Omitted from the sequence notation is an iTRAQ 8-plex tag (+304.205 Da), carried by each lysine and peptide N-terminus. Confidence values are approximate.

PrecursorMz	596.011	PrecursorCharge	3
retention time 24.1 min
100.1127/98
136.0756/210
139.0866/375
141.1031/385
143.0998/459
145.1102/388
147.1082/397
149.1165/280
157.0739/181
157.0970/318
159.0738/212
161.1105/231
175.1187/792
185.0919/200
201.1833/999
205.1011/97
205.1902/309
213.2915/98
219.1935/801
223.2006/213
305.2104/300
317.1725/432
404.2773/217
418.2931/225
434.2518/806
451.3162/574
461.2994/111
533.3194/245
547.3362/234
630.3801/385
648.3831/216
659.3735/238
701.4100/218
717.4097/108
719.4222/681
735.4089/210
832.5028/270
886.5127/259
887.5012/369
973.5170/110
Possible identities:
  EITALAPSTM[Oxidation]K [probable]
PTMs: oxidation on M10
Backbone bonds with an ion: 6 of 10
Observed mass: 1785.011 Da
Residues whose order the peaks leave open: A6-M10
Annotation:
intact tag 305.2104
b1 434.2518
y1 451.3162
b2 547.3362
b3 648.3831
b4-H2O 701.4100
b4 719.4222
b5 832.5028

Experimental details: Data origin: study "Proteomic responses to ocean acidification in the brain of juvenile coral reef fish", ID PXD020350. Sampled organism(s): Acanthochromis polyacanthus. Whole brain proteins from AllPrep flow-through, acetone precipitated, urea lysis, trypsin digestion, Sep-Pak desalting, iTRAQ 8-plex labelling of pooled samples, SCX fractionation into 15 fractions, nanoLC-MS/MS on Q Exactive HF, positive mode, top-10 HCD, three technical replicates. Sample details: material: whole brain; time: juvenile, 5 weeks old; extract: protein, tryptic peptides, SCX fractionated; mixed channels: control and elevated CO2 (short-term, long-term, inter-generational) for sensitive and tolerant parental phenotypes. Proteins were proteolysed with trypsin. What were the spectra measured on? Q Exactive HF.